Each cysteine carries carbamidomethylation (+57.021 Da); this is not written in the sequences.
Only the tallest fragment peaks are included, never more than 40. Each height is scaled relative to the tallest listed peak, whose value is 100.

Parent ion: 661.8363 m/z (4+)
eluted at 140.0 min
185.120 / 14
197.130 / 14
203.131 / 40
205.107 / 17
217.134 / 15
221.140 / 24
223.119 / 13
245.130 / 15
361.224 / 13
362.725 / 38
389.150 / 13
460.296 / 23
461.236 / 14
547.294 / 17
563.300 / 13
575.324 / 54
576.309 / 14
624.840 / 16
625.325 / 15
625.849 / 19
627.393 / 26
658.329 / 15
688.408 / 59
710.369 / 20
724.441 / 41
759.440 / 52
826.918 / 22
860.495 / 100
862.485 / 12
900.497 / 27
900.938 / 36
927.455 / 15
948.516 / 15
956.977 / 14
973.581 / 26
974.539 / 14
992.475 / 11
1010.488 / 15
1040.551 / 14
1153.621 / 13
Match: FPVSDWLFSMWHYSHPPLLER
How sure: probable
PTMs: none
Formula: C128H174N30O30S
Monoisotopic mass: 2643.2733 Da
Bonds covered: 7 of 20
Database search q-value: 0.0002
Protein: CAAX prenyl protease 1 homolog (ZMPSTE24, O75844)
Organism: Homo sapiens
Peptide ends: one end was not made by the enzyme
Order not fixed by the main ion series: F1-P2, V3-W6, L7-F8, S9-W11, H12-Y13, S14-H15, P17-R21
Peak identities: {"627.393": "y5", "724.441": "y6", "362.725": "y6++", "948.516": "y8", "624.840": "y10++", "826.918": "y13++", "956.977": "y15++", "245.130": "b2", "992.475": "b8", "547.294": "y9-H2O++", "217.134": "a2", "389.150": "internal SDW"}

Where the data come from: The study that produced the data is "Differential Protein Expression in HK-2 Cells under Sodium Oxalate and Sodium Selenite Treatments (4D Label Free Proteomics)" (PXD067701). Species of origin: Homo sapiens. The sample: strain: HK-2; material: cells; treatment: sodium oxalate. enzyme=trypsin. For these measurements the instrument was Q Exactive and fragmentation was done by HCD.